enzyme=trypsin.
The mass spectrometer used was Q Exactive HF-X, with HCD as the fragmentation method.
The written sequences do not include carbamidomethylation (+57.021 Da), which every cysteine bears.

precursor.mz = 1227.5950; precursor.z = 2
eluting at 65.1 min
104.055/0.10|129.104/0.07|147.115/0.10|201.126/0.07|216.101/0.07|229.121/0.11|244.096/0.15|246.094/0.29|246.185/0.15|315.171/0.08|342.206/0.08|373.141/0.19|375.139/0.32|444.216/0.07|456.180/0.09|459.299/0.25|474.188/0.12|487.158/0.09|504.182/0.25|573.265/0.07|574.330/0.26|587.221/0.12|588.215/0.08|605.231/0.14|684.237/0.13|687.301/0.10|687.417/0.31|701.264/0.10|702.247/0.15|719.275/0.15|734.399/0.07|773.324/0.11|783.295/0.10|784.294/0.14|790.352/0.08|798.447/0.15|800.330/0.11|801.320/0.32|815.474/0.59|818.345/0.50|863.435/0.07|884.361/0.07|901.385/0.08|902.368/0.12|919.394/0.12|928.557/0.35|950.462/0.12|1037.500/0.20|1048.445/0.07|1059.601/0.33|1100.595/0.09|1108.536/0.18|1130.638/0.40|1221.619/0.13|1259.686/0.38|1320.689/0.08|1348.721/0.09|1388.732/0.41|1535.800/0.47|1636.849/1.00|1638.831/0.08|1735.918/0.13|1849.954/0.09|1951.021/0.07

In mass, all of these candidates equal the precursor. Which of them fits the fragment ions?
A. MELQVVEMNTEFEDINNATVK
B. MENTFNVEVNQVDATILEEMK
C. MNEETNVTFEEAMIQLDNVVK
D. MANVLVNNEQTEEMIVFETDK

Best fit: C
In terms of matched b and y ions, the counts are 2 for A, 2 for B, 23 for C and 1 for D.

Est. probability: 99%
Peak annotations: y(1) at 147.115 | y(2) at 246.185 | y(4) at 459.299 | y(5) at 574.330 | y(6) at 687.417 | y(7) at 815.474 | y(8) at 928.557 | y(9) at 1059.601 | y(10) at 1130.638 | y(11) at 1259.686 | y(12) at 1388.732 | y(13) at 1535.800 | y(14) at 1636.849 | y(15) at 1735.918 | y(16) at 1849.954 | y(17) at 1951.021 | b(2) at 246.094 | b(3) at 375.139 | b(4) at 504.182 | b(5) at 605.231 | b(6) at 719.275 | b(7) at 818.345 | b(8) at 919.394 | y(1)-H2O at 129.104 | y(7)-NH3 at 798.447 | b(4)-NH3 at 487.158 | b(5)-H2O at 587.221 | b(6)-H2O at 701.264 | b(6)-NH3 at 702.247 | b(7)-H2O at 800.330 | b(7)-NH3 at 801.320 | b(8)-H2O at 901.385 | b(8)-NH3 at 902.368 | b(9)-H2O at 1048.445 | a(7) at 790.352 | VT internal at 201.126 | TN internal at 216.101 | LD internal at 229.121 | NE internal at 244.096 | TNV internal at 315.171 | NEE internal at 373.141 | ETNV internal at 444.216 | NEET internal at 474.188 | Imm-M at 104.055